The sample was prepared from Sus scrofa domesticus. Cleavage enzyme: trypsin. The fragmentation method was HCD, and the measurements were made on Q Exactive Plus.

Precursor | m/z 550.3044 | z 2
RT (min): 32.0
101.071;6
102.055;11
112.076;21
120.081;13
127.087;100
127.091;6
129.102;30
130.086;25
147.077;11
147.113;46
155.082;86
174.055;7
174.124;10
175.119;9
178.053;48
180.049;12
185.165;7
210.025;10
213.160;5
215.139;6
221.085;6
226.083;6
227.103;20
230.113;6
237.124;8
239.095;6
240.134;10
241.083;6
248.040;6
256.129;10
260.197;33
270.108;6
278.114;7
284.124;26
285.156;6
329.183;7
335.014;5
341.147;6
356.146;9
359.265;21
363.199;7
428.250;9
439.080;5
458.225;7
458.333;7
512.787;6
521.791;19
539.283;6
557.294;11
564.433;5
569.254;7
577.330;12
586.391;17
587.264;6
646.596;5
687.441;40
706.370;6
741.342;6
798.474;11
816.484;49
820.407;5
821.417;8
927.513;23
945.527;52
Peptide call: GPEETQVVIK
ID confidence: secure, 99%
Lower-ranked matches: none in contention
Mods: none; Explained intensity: 69%; Cleavages seen: 9 of 9; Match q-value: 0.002; Precursor neutral mass: 1098.594 Da; Cleavage: one end was not made by the enzyme; Residues whose order the peaks leave open: none
Fragment ions: 101.07 = imm(Q), 102.06 = imm(E), 127.09 = a2, 129.10 = y1-H2O, 130.09 = y1-NH3, 147.11 = y1, 155.08 = b2, 185.17 = int(VI-CO), 213.16 = int(VI), 227.10 = int(PE), 230.11 = int(TQ), 256.13 = a3, 260.20 = y2, 284.12 = b3, 329.18 = int(TQV), 356.15 = int(PEE), 359.27 = y3, 428.25 = int(TQVV), 458.23 = int(ETQV), 458.33 = y4, 512.79 = y9-H2O++, 521.79 = y9++, 586.39 = y5, 687.44 = y6, 741.34 = b7, 798.47 = y7-H2O, 816.48 = y7, 927.51 = y8-H2O, 945.53 = y8